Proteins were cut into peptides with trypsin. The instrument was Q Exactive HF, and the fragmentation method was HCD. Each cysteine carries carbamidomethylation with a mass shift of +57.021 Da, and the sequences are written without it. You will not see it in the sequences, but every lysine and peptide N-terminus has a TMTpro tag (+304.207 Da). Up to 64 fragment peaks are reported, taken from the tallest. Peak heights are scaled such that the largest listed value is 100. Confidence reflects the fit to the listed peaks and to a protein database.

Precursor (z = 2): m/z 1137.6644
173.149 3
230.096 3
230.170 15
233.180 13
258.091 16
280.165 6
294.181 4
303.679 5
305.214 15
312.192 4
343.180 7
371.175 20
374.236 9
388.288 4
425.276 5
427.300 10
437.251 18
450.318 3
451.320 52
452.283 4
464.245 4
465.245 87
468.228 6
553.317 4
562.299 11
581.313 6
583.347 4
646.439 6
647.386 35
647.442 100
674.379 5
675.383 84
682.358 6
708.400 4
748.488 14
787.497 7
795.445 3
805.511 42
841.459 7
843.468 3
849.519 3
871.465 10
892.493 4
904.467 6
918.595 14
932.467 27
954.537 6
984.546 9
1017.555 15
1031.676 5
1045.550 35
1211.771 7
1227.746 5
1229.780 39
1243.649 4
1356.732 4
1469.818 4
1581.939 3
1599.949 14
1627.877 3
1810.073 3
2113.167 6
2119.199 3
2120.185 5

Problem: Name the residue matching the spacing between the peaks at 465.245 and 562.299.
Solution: The difference is 97.054, which corresponds to proline (P), residue mass 97.053.

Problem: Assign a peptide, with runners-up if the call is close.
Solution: CPLPCIPTLIGTPVK - 99%

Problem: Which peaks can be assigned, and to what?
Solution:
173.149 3 ?
230.096 3 PC-CO internal
230.170 15 ?
233.180 13 ?
258.091 16 PC internal
280.165 6 ?
294.181 4 IPT-H2O internal
303.679 5 ?
305.214 15 tag ion
312.192 4 IPT internal
343.180 7 ?
371.175 20 LPC internal
374.236 9 ?
388.288 4 ?
425.276 5 IPTL internal
427.300 10 ?
437.251 18 a1
450.318 3 ?
451.320 52 y1
452.283 4 ?
464.245 4 ?
465.245 87 b1
468.228 6 PLPC internal
553.317 4 ?
562.299 11 b2
581.313 6 PLPCI internal
583.347 4 PTLIGT internal
646.439 6 ?
647.386 35 a3
647.442 100 y3
674.379 5 ?
675.383 84 b3
682.358 6 PCIPTL internal
708.400 4 ?
748.488 14 y4
787.497 7 y5-H2O
795.445 3 ?
805.511 42 y5
841.459 7 ?
843.468 3 ?
849.519 3 ?
871.465 10 ?
892.493 4 ?
904.467 6 a5
918.595 14 y6
932.467 27 b5
954.537 6 ?
984.546 9 ?
1017.555 15 a6
1031.676 5 y7
1045.550 35 b6
1211.771 7 y9-H2O
1227.746 5 ?
1229.780 39 y9
1243.649 4 b8
1356.732 4 b9
1469.818 4 b10
1581.939 3 y12-H2O
1599.949 14 y12
1627.877 3 b12
1810.073 3 y14
2113.167 6 ?
2119.199 3 ?
2120.185 5 ?

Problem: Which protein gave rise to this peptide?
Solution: Rac GTPase-activating protein 1 (RACGAP1, Q9H0H5), residues 331 to 345.

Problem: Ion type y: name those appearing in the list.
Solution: y1, y3, y4, y5, y6, y7, y9, y12 and y14.

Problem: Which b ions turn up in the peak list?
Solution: b1, b2, b3, b5, b6, b8, b9, b10 and b12.